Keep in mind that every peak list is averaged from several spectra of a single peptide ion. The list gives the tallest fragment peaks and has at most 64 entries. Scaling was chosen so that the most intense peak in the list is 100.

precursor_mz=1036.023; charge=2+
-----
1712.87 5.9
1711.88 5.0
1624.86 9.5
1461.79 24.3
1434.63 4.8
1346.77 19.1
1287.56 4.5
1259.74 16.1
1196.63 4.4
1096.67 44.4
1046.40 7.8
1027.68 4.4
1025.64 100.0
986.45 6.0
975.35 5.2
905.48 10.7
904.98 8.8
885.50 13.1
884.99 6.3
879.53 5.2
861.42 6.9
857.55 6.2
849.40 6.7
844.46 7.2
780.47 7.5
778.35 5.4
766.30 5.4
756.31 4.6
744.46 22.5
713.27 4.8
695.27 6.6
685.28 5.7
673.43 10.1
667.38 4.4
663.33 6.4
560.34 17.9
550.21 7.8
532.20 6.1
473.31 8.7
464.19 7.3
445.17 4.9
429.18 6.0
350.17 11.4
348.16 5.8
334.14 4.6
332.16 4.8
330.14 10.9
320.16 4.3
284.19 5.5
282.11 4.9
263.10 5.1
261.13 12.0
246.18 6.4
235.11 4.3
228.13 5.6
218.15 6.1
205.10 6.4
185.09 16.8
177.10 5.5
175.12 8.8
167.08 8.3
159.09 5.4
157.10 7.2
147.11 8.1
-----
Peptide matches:
1. FDPSYDSYAPAIALSGGIVK [secure, 99%]
Protein's organism: Escherichia coli
Stretches of unproven order: F1-D2, P3-S4, P10-A11, G16-I18
Annotated peaks:
147.11 → y1+
246.18 → y2+
473.31 → y5+
560.34 → y6+
673.43 → y7+
744.46 → y8+
857.55 → y9+
1025.64 → y11+
1096.67 → y12+
1259.74 → y13+
1346.77 → y14+
1461.79 → y15+
1624.86 → y16+
904.98 → y18++
263.10 → b2+
429.18 → b4-H2O+
235.11 → a2+
332.16 → a3+
157.10 → PS-CO internal
167.08 → PS-H2O internal
185.09 → PS internal
228.13 → GGI internal
330.14 → PSY-H2O internal
348.16 → PSY internal
550.21 → PSYDS internal
713.27 → PSYDSY internal
905.48 → y18++ isotope

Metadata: Species: Escherichia coli. The fragmentation method was HCD.